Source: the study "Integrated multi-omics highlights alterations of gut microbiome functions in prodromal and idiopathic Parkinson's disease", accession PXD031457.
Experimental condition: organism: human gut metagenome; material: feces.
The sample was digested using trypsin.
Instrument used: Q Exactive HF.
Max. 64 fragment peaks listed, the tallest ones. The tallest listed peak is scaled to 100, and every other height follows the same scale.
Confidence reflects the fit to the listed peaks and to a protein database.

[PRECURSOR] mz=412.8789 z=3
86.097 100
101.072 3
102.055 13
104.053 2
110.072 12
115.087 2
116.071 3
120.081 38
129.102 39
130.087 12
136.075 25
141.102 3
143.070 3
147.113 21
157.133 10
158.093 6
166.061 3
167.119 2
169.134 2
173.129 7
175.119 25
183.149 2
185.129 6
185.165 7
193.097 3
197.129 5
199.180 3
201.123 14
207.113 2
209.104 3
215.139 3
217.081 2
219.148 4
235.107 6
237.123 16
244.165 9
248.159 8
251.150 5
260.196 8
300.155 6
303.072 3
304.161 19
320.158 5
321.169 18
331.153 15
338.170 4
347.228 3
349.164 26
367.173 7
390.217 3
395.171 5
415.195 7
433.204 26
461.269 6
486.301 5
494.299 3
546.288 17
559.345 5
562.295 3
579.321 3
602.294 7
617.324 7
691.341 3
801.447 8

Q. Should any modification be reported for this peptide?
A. No modifications to list.

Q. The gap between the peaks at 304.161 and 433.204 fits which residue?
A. The two peaks differ by 129.043; this matches glutamate (E), residue mass 129.043.

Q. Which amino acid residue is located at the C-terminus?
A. Residue: arginine (R).

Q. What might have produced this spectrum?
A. KNFETAIEER
Estimated probability: 99%

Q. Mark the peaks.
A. [(86.097, "imm. L/I"), (102.055, "imm. E"), (120.081, "imm. F"), (157.133, "int. AI-CO"), (158.093, "y1-NH3"), (175.119, "y1"), (185.129, "int. AI"), (304.161, "y2"), (390.217, "b3"), (415.195, "y3-H2O"), (433.204, "y3"), (546.288, "y4"), (602.294, "b5-H2O"), (617.324, "y5"), (691.341, "b6")]

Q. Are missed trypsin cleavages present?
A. Yes, 1; the enzyme did not cut after K1.

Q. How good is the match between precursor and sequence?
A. +0.2 ppm, based on a calculated m/z of 412.8788.